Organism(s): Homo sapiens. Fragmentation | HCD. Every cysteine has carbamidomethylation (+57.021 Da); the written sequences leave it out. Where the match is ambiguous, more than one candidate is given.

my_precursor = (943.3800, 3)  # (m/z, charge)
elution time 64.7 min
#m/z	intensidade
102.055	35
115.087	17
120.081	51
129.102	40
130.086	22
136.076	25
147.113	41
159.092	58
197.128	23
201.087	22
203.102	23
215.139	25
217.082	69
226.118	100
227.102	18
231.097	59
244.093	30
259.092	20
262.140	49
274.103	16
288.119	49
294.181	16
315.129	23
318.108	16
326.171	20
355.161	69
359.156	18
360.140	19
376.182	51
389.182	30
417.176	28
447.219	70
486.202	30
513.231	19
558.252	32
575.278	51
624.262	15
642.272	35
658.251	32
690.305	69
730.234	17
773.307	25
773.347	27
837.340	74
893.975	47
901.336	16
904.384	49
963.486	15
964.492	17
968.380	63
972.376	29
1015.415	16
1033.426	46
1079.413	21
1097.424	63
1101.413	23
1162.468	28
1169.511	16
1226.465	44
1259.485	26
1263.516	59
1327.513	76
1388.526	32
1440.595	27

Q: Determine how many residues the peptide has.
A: It contains 25 residues.

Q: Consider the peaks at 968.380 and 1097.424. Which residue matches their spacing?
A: With a residue mass of 129.043, glutamate (E) matches the gap of 129.044.

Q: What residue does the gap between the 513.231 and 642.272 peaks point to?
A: Measured gap 129.041 versus residue mass 129.043: a match to glutamate (E).

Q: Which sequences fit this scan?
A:
#1 TDAPQEMGDENAEITEEMM[Oxidation]DQANDK (0.95)

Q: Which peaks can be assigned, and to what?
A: imm(E) = 102.055; y1-H2O = 129.102; y1-NH3 = 130.086; y1 = 147.113; int. IT-H2O = 197.128; int. AE = 201.087; int. TE-CO = 203.102; int. IT = 215.139; b2 = 217.082; int. PQ = 226.118; int. TE = 231.097; int. EN = 244.093; int. EE = 259.092; y2 = 262.140; b3 = 288.119; int. ENA = 315.129; int. PQE = 355.161; y3-NH3 = 359.156; int. TEE = 360.140; y3 = 376.182; y4 = 447.219; int. PQEM = 486.202; b5 = 513.231; y5-NH3 = 558.252; y5 = 575.278; b6-H2O = 624.262; b6 = 642.272; int. PQEMGD = 658.251; y6 = 690.305; b7 = 773.307; y7-CH4SO = 773.347; y7 = 837.340; y8-CH4SO = 904.384; y8 = 968.380; y9-CH4SO = 1033.426; y9-H2O = 1079.413; y9 = 1097.424; y10-CH4SO = 1162.468; y10 = 1226.465; b12 = 1259.485; y11-CH4SO = 1263.516; y11 = 1327.513; b13 = 1388.526; y12 = 1440.595

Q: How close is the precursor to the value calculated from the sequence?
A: The theoretical m/z is 943.3775, which gives an error of +2.7 ppm.